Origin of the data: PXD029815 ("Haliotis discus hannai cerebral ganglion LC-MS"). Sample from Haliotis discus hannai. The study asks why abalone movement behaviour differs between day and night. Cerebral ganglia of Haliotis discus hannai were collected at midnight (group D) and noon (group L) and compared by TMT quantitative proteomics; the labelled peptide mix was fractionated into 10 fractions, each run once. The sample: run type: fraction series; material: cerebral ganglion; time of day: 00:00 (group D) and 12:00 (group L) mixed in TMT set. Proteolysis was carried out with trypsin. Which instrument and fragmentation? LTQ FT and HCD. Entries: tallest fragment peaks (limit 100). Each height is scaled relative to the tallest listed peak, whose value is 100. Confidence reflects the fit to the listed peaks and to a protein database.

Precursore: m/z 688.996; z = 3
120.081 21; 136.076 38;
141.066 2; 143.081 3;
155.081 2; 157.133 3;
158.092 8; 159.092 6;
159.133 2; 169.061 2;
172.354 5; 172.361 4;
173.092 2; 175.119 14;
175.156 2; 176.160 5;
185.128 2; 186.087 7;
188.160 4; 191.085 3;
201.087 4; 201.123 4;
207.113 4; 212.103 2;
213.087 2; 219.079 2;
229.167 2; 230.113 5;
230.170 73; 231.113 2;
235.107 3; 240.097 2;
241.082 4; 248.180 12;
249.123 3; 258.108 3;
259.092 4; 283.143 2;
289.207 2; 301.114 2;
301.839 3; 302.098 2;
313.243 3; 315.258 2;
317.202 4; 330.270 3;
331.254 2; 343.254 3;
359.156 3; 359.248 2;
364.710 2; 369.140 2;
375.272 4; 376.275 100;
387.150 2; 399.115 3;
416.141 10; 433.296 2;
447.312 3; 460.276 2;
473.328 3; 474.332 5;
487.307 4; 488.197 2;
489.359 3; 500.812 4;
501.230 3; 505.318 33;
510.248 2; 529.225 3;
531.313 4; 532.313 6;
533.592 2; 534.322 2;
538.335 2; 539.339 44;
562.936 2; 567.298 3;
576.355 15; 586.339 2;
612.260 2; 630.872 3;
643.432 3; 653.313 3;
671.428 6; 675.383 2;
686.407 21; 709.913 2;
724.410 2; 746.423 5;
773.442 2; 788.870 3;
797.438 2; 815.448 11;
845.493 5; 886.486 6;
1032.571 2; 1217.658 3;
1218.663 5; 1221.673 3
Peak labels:
376.275	y1
539.339	y2
686.407	y3
815.448	y4
886.486	y5
186.087	b2
301.114	b3
416.141	b4
529.225	b5
359.248	y1-NH3
797.438	y4-H2O
169.061	b2-NH3
399.115	b4-NH3
612.260	b6-H2O
158.092	a2
501.230	a5
173.092	int AE-CO
201.087	int AE
207.113	int YA-CO
212.103	int TQ-H2O
230.113	int TQ
235.107	int YA
240.097	int QE-H2O
241.082	int EE-H2O
258.108	int QE
259.092	int EE
302.098	int ADD
359.156	int TQE
369.140	int QEE-H2O
387.150	int QEE
488.197	int TQEE
120.081	immonium F
136.076	immonium Y
230.170	tag ion
Best match: NADDITQEEYAEFYK(tmt), high
Modified residues: a TMT 6/10/11-plex tag on K15
Chemical formula: C89[13C]4H134N19[15N]O33
Theoretical neutral mass: 2063.9527 Da
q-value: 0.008
Protein: Heat shock protein 90 (D0V3X9)
Observed mass: 2063.966 Da